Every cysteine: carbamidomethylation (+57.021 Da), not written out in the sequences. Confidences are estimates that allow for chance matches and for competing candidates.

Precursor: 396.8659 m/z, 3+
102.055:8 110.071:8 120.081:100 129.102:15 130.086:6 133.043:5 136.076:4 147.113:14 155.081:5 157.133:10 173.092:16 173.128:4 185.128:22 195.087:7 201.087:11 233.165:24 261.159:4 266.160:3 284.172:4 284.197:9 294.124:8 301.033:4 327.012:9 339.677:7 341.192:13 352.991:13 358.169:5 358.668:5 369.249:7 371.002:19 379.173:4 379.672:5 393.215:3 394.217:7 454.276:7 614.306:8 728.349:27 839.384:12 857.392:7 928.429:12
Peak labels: 120.08 is F immonium; 728.35 is y6; 233.17 is a2; 185.13 is int LA; 173.09 is int AE-28; 129.10 is y1-18; 147.11 is y1; 341.19 is y3; 928.43 is y8; 839.38 is y7-18; 201.09 is int AE; 157.13 is int LA-28; 614.31 is y5; 110.07 is H immonium; 102.06 is E immonium; 857.39 is y7; 195.09 is int GH; 454.28 is y4; 130.09 is y1-17; 133.04 is C(cam) immonium; 284.17 is y2; 261.16 is b2; 266.16 is y2-18
Possible identities:
  FLAENCLGHK	very strong
PTMs: only the fixed ones
Calculated monoisotopic mass: 1187.5757 Da
Share of listed intensity explained: 74%
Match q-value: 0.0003
Neutral mass: 1187.576 Da
Stretches of unproven order: F1-L2

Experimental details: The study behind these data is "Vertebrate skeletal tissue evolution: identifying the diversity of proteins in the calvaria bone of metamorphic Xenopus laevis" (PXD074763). The sample originates from Xenopus laevis. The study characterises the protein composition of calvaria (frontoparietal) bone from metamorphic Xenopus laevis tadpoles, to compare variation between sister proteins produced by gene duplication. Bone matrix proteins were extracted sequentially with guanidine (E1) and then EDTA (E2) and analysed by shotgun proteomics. Recorded for this sample: material: calvaria bone (frontoparietal); time: stage NF60 (metamorphic tadpole). Digested with trypsin. For these measurements the instrument was Q Exactive HF-X. Fragment m/z values are singly charged equivalents where a charge could be assigned, and as recorded otherwise.